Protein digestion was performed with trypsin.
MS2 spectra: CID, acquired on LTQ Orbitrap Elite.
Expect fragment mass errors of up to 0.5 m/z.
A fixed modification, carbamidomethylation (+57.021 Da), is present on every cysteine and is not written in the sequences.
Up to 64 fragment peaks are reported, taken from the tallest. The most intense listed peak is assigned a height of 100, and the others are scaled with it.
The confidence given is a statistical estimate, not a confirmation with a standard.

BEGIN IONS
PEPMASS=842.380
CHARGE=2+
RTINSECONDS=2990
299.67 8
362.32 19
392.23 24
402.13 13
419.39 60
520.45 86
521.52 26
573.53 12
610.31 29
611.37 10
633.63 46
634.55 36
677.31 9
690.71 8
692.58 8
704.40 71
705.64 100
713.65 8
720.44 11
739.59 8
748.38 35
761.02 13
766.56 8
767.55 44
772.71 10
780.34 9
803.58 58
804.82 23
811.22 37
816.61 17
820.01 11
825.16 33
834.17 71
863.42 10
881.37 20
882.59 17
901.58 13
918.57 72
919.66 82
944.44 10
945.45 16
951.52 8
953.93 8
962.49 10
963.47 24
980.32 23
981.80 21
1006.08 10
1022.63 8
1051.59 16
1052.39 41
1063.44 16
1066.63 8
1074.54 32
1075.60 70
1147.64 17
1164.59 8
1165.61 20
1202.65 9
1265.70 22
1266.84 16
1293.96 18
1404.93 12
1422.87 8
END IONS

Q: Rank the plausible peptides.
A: M(ox)DEW(diox)GVDVALTGSQK
Confidence in the match: strong, 90%
Other candidates: -

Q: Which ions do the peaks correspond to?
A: 362.32 = y3, 419.39 = y4, 520.45 = y5, 633.63 = y6, 704.40 = y7, 803.58 = y8, 918.57 = y9, 1074.54 = y11, 392.23 = b3, 610.31 = b4, 766.56 = b6, 881.37 = b7, 980.32 = b8, 1051.59 = b9, 1164.59 = b10, 1265.70 = b11, 901.58 = y9-17, 748.38 = b6-18, 863.42 = b7-18, 962.49 = b8-18, 521.52 = y5 M+1, 611.37 = b4 M+1, 1266.84 = b11 M+1

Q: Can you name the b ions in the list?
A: b3, b4, b6, b7, b8, b9, b10 and b11.

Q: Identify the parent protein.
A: Serine--glyoxylate aminotransferase (AGT1, Q56YA5), residues 187 to 201; it is shared, with other genes numbering 1.